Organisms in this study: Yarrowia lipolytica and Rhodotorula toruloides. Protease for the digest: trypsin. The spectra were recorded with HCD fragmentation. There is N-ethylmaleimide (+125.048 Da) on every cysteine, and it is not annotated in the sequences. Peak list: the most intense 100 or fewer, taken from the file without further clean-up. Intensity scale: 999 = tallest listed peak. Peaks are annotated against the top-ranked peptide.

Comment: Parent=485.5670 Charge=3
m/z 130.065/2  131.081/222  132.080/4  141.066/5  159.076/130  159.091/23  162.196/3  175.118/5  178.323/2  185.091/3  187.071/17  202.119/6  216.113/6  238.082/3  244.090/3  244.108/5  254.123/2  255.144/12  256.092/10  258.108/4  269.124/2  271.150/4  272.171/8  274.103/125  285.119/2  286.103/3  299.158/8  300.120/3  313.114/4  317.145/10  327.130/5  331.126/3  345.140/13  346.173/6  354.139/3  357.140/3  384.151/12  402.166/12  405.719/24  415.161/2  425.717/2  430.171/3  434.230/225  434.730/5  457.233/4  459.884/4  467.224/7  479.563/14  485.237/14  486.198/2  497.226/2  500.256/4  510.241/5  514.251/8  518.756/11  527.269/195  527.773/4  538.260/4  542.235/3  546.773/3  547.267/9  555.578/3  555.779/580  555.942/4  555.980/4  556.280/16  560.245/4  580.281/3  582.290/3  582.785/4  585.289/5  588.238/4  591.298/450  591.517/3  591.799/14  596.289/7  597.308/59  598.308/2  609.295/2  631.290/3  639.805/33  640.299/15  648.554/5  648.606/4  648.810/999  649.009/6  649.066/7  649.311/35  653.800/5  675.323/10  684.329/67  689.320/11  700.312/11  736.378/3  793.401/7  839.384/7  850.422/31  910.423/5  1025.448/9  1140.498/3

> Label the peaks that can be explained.
a2+ (131.081); b2-H2O+ (141.066); b2+ (159.076); immonium W (159.091); y1+ (175.118); int AD (187.071); int GW-CO (216.113); int DAG (244.090); int GW (244.108); y2-NH3+ (255.144); b3-H2O+ (256.092); int ADA (258.108); int GNP (269.124); int GGR (271.150); y2+ (272.171); b3+ (274.103); y6++ (299.158); a4+ (317.145); b4-H2O+ (327.130); b4+ (345.140); b5-H2O+ (384.151); y8++ (405.719); y9-NH3++ (425.717); int DAGW (430.171); y9++ (434.230); y9++ iso1 (434.730); parent-H2O+++ (479.563); y5+ (500.256); y10-NH3++ (518.756); y10++ (527.269); y10++ iso1 (527.773); y11-NH3++ (547.267); y11++ (555.779); y11++ iso1 (556.280); a6+ (560.245); y6-NH3+ (580.281); y12-NH3++ (582.785); b6+ (588.238); y12++ (591.298); y12++ iso1 (591.799); y6+ (597.308); y6+ iso1 (598.308); y13-H2O++ (639.805); y13++ (648.810); y13++ iso1 (649.311); y14-H2O++ (675.323); y14++ (684.329); y7-NH3+ (736.378); y8-NH3+ (793.401); y9-NH3+ (850.422)

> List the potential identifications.
SADAGWGGRPGGNPR
Probability correct: 99%

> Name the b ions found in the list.
b2, b3, b4 and b6.